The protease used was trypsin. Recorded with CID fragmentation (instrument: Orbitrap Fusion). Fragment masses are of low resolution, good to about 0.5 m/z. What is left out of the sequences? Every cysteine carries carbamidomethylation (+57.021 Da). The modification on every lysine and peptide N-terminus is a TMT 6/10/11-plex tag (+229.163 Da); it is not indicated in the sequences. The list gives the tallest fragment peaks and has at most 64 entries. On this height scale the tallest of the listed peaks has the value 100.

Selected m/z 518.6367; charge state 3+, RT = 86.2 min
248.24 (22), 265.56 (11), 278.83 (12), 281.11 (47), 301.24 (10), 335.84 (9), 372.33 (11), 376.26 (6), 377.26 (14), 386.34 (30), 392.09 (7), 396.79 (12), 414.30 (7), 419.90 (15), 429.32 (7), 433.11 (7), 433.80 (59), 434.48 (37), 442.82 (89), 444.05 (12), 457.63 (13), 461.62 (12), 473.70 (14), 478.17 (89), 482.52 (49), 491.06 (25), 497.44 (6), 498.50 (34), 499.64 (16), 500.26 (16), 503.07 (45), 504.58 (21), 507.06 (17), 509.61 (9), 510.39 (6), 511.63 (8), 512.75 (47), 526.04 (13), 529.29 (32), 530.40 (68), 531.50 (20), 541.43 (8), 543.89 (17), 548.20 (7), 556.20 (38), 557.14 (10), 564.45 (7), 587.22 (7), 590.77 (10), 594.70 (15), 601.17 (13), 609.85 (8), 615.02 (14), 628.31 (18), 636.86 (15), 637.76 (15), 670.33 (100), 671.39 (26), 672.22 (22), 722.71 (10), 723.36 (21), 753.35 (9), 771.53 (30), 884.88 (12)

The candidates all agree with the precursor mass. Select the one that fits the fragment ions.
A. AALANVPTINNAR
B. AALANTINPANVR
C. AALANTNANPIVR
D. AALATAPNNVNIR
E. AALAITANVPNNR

Selected: B, AALANTINPANVR. Compare the matched b and y ions: 8 for A, 11 for B, 9 for C, 5 for D and 6 for E.

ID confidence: 0.98
Assigned peaks: [(278.83, "y5++ or b4++"), (301.24, "b1+"), (335.84, "y6++ or b5++"), (372.33, "b2+"), (386.34, "b6++"), (392.09, "y7++"), (433.80, "b7-H2O++ or y8-H2O++"), (442.82, "y8++ or b7++"), (500.26, "y9++ or b8++"), (512.75, "prec-H2O+++"), (548.20, "b9++"), (556.20, "y5+ or b4+"), (670.33, "y6+ or b5+"), (771.53, "b6+")]